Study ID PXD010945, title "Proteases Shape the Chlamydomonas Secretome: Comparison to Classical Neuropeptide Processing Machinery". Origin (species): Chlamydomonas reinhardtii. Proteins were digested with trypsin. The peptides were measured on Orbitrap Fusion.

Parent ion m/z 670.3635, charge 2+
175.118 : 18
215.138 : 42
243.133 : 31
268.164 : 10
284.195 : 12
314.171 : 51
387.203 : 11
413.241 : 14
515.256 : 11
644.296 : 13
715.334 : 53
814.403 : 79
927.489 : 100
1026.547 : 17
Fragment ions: 927.49 = y8, 814.40 = y7, 715.33 = y6, 314.17 = b3, 215.14 = a2, 243.13 = b2, 175.12 = y1, 1026.55 = y9, 413.24 = b4, 644.30 = y5, 284.20 = int(LAV), 515.26 = y4, 387.20 = y3
Ranking:
  ELAVIVAEQPDR | 0.99
Mods: none | Chemical formula: C58H98N16O20 | Calculated mass: 1338.7143 Da | Precursor error: -1.4 ppm | Explained intensity: 98% | Cleavages seen: 9 of 11 | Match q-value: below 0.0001 | From protein: EF-hand domain-containing protein (CHLRE_17g724750v5, A8J6L6) | Observed mass: 1338.712 Da